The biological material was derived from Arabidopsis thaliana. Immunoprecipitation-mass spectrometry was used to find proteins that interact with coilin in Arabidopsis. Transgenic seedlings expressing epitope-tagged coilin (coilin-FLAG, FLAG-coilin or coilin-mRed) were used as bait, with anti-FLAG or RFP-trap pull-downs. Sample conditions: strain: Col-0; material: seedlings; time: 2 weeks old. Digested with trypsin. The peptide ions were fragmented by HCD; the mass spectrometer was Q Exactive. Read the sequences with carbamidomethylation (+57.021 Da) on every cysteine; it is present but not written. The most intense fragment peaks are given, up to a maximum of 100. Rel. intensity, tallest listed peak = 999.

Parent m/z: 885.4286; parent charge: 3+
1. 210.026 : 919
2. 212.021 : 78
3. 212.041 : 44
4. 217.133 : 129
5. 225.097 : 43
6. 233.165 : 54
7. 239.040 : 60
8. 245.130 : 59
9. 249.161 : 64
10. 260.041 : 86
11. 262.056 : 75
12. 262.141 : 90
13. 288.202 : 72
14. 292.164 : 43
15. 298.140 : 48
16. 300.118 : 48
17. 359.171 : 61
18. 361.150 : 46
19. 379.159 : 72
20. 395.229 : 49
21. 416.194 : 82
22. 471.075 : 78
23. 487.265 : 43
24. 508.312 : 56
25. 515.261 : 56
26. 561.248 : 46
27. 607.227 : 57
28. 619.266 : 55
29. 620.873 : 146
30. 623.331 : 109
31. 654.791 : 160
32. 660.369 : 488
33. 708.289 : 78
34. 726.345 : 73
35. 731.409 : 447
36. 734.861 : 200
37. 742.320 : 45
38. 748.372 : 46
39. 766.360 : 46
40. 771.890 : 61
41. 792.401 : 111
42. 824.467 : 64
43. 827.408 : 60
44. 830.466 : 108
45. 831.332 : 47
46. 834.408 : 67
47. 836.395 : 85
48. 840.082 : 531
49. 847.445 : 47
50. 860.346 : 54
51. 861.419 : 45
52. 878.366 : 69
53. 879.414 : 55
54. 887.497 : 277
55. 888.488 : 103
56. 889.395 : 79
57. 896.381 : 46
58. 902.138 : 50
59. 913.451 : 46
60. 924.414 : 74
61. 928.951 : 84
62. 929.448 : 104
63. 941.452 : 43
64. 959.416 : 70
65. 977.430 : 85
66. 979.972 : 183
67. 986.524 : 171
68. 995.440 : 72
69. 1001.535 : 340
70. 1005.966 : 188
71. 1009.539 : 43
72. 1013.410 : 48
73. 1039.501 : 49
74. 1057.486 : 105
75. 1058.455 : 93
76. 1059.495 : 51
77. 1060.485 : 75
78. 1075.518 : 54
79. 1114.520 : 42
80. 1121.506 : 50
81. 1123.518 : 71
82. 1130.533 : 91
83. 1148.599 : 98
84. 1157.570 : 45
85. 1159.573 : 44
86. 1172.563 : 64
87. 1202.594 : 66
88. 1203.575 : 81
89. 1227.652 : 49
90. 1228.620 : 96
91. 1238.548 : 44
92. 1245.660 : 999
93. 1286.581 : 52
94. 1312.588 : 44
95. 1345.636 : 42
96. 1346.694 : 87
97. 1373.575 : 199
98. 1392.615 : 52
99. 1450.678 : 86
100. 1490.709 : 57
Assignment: [Acetyl]-SSTKDM[Oxidation]STVQNATPFNGVAPSTTVR (0.99)
Mods: acetylation on the N-terminus and oxidation on M6
Elemental formula: C110H180N32O42S
Monoisotopic mass: 2653.2654 Da
Precursor error: -0.5 ppm
Precursor neutral mass: 2653.264 Da
Residues whose order the peaks leave open: S1-D5, S7-T8, Q10-N11, P20-R25
Assignments:
660.369 y6
731.409 y7
830.466 y8
887.497 y9
1001.535 y10
1148.599 y11
1245.660 y12
623.331 y12(2+)
1346.694 y13
561.248 b5
708.289 b6
896.381 b8
995.440 b9
619.266 b11(2+)
654.791 b12(2+)
1227.652 y12-18
1228.620 y12-17
300.118 b3-18
878.366 b8-18
977.430 b9-18
1059.495 b10-64
1392.615 b13-17
879.414 precursor-18(3+)
359.171 internal-PFN
416.194 internal-PFNG
515.261 internal-PFNGV